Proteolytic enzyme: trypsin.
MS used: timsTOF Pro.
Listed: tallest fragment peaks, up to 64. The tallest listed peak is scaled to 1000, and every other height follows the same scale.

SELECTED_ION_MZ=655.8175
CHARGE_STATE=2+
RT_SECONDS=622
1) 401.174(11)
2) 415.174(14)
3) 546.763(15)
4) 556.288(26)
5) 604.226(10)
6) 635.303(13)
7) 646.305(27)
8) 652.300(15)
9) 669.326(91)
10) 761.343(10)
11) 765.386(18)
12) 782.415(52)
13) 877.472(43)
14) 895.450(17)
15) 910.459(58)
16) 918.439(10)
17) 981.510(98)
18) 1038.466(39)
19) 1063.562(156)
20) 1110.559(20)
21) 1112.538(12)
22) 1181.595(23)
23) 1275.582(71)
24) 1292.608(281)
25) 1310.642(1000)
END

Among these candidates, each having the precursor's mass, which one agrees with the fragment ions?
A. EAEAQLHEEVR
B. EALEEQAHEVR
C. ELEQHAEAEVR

Answer: A
The number of matched b and y ions is 7 for A, 2 for B and 1 for C.

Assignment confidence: high, 99%
Matched peaks:
b4 401.174
y5-17 652.300
y5 669.326
b7-18 761.343
y6-17 765.386
y6 782.415
y7 910.459
y8 981.510
y9 1110.559
y10 1181.595